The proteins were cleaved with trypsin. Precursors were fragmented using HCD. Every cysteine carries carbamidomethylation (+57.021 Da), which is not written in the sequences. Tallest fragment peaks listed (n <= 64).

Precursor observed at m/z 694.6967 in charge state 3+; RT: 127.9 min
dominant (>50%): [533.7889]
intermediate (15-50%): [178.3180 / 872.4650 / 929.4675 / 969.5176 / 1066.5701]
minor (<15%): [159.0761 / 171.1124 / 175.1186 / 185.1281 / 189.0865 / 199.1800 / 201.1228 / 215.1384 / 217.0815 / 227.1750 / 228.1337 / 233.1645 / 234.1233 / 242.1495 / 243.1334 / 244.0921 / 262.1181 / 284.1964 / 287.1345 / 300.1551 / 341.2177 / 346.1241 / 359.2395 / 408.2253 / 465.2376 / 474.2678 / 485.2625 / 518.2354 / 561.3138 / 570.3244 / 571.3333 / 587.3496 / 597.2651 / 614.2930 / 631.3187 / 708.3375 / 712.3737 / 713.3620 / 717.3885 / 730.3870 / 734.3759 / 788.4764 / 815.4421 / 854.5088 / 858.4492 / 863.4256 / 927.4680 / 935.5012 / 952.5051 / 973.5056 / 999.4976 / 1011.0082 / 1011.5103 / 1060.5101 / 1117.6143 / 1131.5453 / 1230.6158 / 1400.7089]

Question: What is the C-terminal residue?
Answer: R (arginine).

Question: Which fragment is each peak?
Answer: 175.1186 y1, 359.2395 y3, 474.2678 y4, 587.3496 y5, 815.4421 y7, 408.2253 y7^2, 872.4650 y8, 969.5176 y9, 485.2625 y9^2, 1066.5701 y10, 533.7889 y10^2, 262.1181 b2, 518.2354 b5, 631.3187 b6, 730.3870 b7, 570.3244 y5-NH3, 614.2930 b6-NH3, 712.3737 b7-H2O, 713.3620 b7-NH3, 999.4976 b10-NH3, 234.1233 a2, 159.0761 TG internal, 185.1281 AL internal, 201.1228 VT internal, 284.1964 ALV internal, 287.1345 TGQ internal, 300.1551 DLA internal

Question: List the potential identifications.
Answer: NFGQALVTGQPPGPMLDLAR - secure, 99%